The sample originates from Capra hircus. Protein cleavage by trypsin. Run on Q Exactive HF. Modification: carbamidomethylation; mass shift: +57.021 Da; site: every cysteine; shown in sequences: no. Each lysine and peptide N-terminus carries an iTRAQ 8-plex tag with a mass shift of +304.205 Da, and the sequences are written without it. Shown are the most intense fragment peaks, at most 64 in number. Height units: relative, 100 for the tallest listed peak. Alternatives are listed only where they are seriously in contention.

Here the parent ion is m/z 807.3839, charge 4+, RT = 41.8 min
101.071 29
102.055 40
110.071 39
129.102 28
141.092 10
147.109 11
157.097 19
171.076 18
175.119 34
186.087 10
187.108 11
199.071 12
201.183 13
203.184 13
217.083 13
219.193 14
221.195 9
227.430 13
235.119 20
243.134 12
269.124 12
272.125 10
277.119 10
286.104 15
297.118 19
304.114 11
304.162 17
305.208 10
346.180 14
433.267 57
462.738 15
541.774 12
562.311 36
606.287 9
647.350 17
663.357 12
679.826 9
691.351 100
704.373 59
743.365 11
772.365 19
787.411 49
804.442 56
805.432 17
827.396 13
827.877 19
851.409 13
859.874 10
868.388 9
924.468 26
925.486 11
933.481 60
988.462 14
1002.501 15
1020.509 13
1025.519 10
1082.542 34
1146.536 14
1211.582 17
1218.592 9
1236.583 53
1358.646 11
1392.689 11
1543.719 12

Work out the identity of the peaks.
ion	m/z
Q immonium	101.071
E immonium	102.055
H immonium	110.071
int(VG-CO)	129.102
int(VG)	157.097
y1	175.119
int(QG)	186.087
int(ES-H2O)	199.071
int(ES)	217.083
int(EL)	243.134
int(DVG)	272.125
int(FE)	277.119
int(STD-H2O)	286.104
int(STD)	304.114
y2	304.162
b1	433.267
b2	562.311
y5	647.350
a3	663.357
b3	691.351
y6	704.373
b4-NH3	787.411
b4	804.442
y7	851.409
y16-NH3²⁺	859.874
y16²⁺	868.388
y8-CH4SO	924.468
b5	933.481
y8	988.462
b6-H2O	1002.501
b6	1020.509
y9-CH4SO	1025.519
y10-CH4SO	1082.542
y10	1146.536
y11-CH4SO	1211.582
b8-H2O	1218.592
b8	1236.583
y12-CH4SO	1358.646
b10	1392.689
y15-CH4SO	1543.719

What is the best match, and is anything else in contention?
{"QEELESTDVGVQGGAFEGTHM(+15.99)GPFVER": "99%"}

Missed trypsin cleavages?
No missed sites.

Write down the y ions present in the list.
y1, y2, y5, y6, y7, y8, y10 and y16.

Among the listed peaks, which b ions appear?
b1, b2, b3, b4, b5, b6, b8 and b10.

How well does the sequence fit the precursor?
The calculated value is m/z 807.3871, and the resulting error is -3.9 ppm.